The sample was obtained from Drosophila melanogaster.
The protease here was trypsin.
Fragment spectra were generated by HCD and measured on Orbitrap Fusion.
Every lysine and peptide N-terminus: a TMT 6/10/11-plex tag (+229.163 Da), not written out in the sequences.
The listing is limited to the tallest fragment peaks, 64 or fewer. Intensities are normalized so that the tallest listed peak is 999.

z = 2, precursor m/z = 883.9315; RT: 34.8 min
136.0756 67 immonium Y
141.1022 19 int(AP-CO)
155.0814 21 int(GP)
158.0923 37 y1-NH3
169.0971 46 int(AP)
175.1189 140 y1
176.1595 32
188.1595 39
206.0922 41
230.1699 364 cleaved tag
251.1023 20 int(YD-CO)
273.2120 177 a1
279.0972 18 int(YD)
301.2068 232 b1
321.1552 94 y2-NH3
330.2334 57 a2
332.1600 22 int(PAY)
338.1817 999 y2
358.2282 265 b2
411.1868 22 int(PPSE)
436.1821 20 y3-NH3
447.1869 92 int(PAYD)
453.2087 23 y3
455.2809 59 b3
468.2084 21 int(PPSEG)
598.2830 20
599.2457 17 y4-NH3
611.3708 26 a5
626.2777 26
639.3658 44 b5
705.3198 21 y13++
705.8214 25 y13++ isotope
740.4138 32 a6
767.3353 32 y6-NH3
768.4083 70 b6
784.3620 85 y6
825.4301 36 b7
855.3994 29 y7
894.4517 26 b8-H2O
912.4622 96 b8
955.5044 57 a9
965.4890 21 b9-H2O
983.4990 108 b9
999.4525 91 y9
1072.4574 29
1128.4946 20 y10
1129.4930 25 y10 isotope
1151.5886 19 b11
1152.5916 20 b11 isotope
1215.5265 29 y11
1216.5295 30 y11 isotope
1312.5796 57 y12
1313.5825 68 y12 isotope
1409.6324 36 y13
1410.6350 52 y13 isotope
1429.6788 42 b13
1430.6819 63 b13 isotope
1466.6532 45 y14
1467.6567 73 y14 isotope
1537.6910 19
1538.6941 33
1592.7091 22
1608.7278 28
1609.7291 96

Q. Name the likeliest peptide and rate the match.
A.
1. AGPPSEGSAPAYDYR: secure, 99%